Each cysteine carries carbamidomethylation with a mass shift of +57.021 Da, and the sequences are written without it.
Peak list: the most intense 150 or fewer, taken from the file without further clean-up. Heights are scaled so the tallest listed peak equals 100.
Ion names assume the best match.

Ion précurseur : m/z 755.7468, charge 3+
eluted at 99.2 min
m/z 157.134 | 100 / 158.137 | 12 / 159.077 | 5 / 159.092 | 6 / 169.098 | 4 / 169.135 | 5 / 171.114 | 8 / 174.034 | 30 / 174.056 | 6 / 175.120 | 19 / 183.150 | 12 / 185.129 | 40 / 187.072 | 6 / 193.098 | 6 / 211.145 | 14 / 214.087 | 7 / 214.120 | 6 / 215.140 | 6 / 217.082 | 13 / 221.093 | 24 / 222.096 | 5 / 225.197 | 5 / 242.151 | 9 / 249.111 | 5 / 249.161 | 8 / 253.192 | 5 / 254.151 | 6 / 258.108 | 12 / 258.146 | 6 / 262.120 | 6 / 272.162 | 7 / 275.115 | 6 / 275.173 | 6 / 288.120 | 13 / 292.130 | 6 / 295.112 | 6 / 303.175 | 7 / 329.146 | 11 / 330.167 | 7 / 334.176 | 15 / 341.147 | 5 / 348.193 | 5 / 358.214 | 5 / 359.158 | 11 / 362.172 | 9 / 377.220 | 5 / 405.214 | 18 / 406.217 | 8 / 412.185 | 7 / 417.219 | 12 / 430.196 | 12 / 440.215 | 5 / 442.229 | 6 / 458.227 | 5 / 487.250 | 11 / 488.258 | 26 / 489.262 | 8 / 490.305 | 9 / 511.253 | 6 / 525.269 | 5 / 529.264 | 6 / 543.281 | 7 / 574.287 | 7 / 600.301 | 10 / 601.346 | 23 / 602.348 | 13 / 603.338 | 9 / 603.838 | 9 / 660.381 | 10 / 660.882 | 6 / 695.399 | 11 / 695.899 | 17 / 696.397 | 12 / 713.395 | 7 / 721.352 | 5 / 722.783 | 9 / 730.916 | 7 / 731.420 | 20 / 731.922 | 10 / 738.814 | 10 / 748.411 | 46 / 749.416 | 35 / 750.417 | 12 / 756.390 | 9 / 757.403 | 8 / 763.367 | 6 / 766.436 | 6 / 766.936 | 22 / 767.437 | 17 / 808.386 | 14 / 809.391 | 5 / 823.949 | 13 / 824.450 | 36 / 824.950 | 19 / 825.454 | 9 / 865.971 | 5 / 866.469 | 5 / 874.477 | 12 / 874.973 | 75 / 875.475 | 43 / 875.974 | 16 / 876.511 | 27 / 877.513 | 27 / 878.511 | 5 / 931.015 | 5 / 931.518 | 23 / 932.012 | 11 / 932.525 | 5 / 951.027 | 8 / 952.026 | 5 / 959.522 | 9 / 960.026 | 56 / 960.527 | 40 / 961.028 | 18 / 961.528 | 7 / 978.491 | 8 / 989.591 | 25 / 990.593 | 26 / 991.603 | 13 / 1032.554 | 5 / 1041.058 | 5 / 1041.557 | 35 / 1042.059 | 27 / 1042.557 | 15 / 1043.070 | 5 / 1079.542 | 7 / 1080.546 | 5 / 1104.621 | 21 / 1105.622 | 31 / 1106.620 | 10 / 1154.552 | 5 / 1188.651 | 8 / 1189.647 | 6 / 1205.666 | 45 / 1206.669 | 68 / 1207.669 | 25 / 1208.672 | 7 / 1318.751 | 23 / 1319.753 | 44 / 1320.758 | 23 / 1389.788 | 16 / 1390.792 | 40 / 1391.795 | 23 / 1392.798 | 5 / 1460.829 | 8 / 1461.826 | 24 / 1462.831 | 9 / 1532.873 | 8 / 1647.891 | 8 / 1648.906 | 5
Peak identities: 175.120: y1 +R; 303.175: y2 +Q; 417.219: y3 +N; 488.258: y4 +A; 601.346: y5 +L; 748.411: y6 +F; 876.511: y7 +K; 989.591: y8 +L; 1104.621: y9 +D; 1205.666: y10 +T; 603.338: y10²⁺; 1318.751: y11 +L; 1389.788: y12 +A; 695.399: y12²⁺; 1460.829: y13 +A; 730.916: y13²⁺; 766.436: y14²⁺ +A; 823.949: y15²⁺ +D; 874.477: y16²⁺ +T; 931.015: y17²⁺ +L; 959.522: y18²⁺ +G; 1041.058: y19²⁺ +Y; 185.129: b2 +AL; 348.193: b3 +Y; 405.214: b4 +G; 1188.651: y10-NH3; 1032.554: y19-NH3²⁺; 157.134: a2; 377.220: a4; 214.120: internal AAA; 254.151: internal GLT-H2O; 258.108: internal DAA; 272.162: internal GLT; 288.120: internal TDA; 329.146: internal DAAA; 330.167: internal LTD; 334.176: internal LYG; 359.158: internal TDAA; 158.137: a2 isotope; 406.217: b4 isotope; 489.262: y4 isotope; 602.348: y5 isotope; 603.838: y10²⁺ isotope; 695.899: y12²⁺ isotope; 696.397: y12²⁺ 2nd isotope; 749.416: y6 isotope; 750.417: y6 2nd isotope; 877.513: y7 isotope; 878.511: y7 2nd isotope; 990.593: y8 isotope; 991.603: y8 2nd isotope; 1189.647: y10-NH3 isotope
Candidate: ALYGLTDAAALTDLKFLANQR
Match confidence: 99%
PTMs: none; Monoisotopic mass: 2264.2165 Da; Intensity explained: 39%; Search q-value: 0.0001; Protein: Flagellar associated protein (CHLRE_02g081050v5, A0A2K3E0J7); Location: 358-378; Precursor neutral mass: 2264.219 Da; Residues the ladder does not order: A1-L2

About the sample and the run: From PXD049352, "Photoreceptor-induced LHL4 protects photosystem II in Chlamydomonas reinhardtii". The sample was taken from Chlamydomonas reinhardtii. The study examines how the LHC-like protein LHL4, induced by UV-B and blue light photoreceptor signalling in Chlamydomonas reinhardtii, protects photosystem II under light stress. Crosslinking mass spectrometry was applied to LHL4-containing blue native gel bands from thylakoids to map its interaction with monomeric photosystem II core complexes. The proteins underwent trypsin digestion. Acquisition instrument: Orbitrap Exploris 480.